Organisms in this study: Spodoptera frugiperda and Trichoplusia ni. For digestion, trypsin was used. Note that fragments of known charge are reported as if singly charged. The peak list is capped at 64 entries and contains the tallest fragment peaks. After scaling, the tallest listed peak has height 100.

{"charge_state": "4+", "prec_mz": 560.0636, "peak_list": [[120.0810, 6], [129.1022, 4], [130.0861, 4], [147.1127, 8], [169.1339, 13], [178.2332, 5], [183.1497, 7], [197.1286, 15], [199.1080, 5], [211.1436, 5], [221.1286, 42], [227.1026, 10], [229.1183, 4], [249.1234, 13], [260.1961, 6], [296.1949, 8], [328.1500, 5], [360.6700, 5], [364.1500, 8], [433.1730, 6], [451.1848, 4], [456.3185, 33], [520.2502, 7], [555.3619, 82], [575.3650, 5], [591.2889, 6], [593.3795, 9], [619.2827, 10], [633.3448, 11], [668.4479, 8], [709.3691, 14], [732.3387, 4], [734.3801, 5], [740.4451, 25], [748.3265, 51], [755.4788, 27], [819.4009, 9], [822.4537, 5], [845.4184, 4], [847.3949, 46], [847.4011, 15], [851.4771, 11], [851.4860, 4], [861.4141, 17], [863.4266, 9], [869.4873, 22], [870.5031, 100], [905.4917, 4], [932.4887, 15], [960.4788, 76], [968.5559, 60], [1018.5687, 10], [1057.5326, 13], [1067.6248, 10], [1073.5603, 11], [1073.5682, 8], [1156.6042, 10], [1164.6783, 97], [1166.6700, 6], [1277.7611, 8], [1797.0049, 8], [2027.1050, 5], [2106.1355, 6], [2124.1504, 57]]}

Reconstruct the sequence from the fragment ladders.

The precursor's neutral mass is 2236.225 Da, given m/z 560.0636 and charge 4+.

y fragments, read from the C-terminus, starting with one water and one proton (19.018):
y1 147.1127: +128.0949 = K
y2 260.1961: +113.0834 = L/I
y4 456.3185: +196.1224 = perhaps P + V (order unknown)
y5 593.3795: +137.0610 = H
y6 740.4451: +147.0656 = F
y7 869.4873: +129.0422 = E
y8 968.5559: +99.0686 = V
y9 1067.6248: +99.0689 = V
y10 1164.6783: +97.0535 = P
y11 1277.7611: +113.0828 = L/I
y? 1797.0049: +519.2438 = a stretch that the mass alone does not identify
y? 2027.1050: +230.1001 = perhaps E + T, or M + V (order unknown)
y? 2124.1504: +97.0454 = P
The last y ion falls 113.08 short of MH+, which corresponds to L/I

The b ladder begins at 1.007 (a proton) and is read from the N-terminus:
b2 211.1436: +210.1363 = perhaps L/I + P (order unknown)
b? 861.4141: +650.2705 = a stretch that the mass alone does not identify
b? 960.4788: +99.0647 = V
b? 1073.5603: +113.0815 = L/I

The complement of y 1797.0049 lies 420.18 from b 861.4141: a stretch that the mass alone does not identify

That gives LP[230.1001][420.18]VLPVVEFH[196.1224]LK; these steps do not settle the rest. Leu and Ile weigh the same, so both are written L.

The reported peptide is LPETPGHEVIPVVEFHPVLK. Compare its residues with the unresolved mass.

230.1001 Da is ET, whose residues add up to 230.090.
420.18 Da is PGHE, whose residues add up to 420.176.
196.1224 Da is PV, whose residues add up to 196.121.
Whole peptide: calculated 2236.226 Da, measured 2236.225.

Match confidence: 0.99
Peak annotations: 1164.68 y10; 960.48 b9; 968.56 y8; 2124.15 y19; 456.32 y4; 740.45 y6; 869.49 y7; 861.41 b8; 197.13 internal PV; 932.49 a9; 709.37 internal PVVEFH; 169.13 internal PV-CO; 1073.56 b10; 851.48 y7-H2O; 1067.62 y9; 619.28 internal PETPGH; 227.10 internal PE; 593.38 y5; 1277.76 y11; 1797.00 y16; 296.19 internal PVV; 147.11 y1; 520.25 internal PGHEV; 183.15 a2; 120.08 immonium F; 260.20 y2; 2106.14 y19-H2O; 211.14 b2; 199.11 internal TP; 328.15 internal PET; 2027.11 y18; 129.10 y1-H2O; 229.12 internal EV; 130.09 y1-NH3